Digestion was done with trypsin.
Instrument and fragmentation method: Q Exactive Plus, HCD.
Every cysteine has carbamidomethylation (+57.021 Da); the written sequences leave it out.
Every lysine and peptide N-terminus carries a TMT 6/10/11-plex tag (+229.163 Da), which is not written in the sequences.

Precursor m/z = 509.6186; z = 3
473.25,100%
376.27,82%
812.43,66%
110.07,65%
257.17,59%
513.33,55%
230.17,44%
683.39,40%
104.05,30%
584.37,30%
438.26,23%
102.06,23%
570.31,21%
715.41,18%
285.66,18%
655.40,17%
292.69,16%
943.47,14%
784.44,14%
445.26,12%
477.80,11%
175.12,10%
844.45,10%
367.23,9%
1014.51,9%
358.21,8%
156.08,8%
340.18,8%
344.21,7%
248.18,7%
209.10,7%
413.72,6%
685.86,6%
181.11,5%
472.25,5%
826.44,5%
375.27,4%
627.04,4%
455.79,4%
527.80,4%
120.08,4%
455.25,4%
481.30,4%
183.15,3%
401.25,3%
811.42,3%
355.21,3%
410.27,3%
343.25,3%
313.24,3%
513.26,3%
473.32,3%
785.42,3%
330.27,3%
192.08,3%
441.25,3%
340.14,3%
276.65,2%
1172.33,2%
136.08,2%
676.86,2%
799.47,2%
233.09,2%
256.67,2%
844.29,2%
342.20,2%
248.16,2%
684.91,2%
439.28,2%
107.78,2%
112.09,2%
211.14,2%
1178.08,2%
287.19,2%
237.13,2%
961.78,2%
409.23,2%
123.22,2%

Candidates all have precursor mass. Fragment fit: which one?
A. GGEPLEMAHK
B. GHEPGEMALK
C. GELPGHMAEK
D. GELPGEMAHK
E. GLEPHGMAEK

Chosen: A (GGEPLEMAHK). A count of matched b and y ions gives 17 for A, 2 for B, 4 for C, 13 for D and 2 for E.

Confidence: near certain
Identified fragments: y1 376.27, y2 513.33, y2^2 257.17, y3 584.37, y3^2 292.69, y4 715.41, y4^2 358.21, y5 844.45, y7^2 527.80, b1 287.19, b2 344.21, b3 473.25, b4 570.31, b5 683.39, b6 812.43, b7 943.47, b8 1014.51, y5-18 826.44, y5-18^2 413.72, b3-18 455.25, a3 445.26, a5 655.40, a6 784.44, int(AH-28) 181.11, int(PL-28) 183.15, int(AH) 209.10, int(PL) 211.14, int(MAH) 340.14, int(EPL) 340.18, immonium E 102.06, immonium M 104.05, immonium H 110.07, cleaved tag 230.17